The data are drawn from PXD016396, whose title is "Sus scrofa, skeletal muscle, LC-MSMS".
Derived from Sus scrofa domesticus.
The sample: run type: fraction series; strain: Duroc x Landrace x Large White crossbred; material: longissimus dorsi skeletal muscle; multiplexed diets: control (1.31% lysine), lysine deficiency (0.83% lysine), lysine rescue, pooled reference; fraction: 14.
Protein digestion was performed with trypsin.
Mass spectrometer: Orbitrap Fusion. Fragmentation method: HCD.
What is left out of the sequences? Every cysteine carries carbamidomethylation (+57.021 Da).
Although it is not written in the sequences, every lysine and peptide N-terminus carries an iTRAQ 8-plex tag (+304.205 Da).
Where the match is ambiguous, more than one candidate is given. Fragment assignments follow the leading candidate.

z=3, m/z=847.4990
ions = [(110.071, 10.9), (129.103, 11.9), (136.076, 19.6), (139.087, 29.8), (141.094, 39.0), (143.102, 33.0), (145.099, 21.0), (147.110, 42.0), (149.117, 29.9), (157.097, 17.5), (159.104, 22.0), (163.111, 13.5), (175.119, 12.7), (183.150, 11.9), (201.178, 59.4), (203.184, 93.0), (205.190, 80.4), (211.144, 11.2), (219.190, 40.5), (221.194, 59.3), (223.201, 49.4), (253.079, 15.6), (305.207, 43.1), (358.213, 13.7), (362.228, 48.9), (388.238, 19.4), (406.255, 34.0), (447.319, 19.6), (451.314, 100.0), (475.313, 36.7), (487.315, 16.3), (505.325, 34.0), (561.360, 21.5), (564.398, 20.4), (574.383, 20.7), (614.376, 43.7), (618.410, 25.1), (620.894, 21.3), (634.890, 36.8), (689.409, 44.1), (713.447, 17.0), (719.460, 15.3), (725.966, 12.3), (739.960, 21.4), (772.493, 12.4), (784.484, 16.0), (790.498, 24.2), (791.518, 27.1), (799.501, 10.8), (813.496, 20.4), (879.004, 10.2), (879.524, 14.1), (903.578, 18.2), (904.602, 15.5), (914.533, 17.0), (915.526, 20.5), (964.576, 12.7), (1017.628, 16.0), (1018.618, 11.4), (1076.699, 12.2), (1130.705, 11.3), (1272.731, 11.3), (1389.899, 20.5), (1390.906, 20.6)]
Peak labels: y1 451.314; y2 614.376; y3 713.447; y4 784.484; y5 915.526; y8 1272.731; b1 362.228; b2 475.313; b3 574.383; b4 689.409; b5++ 561.360; b6++ 634.890; b8++ 739.960; b9++ 813.496; b10++ 879.004; b11++ 914.533; a2 447.319; internal FPL 358.213; immonium Y 136.076
Matches:
- GLVDKFPLFMAVYK (0.99)
PTMs: only the fixed ones | Formula: C101[13C]21H194N25[15N]3O27S | Monoisotopic mass: 2539.5005 Da | Error: -9.9 ppm | Bond coverage: 12 of 13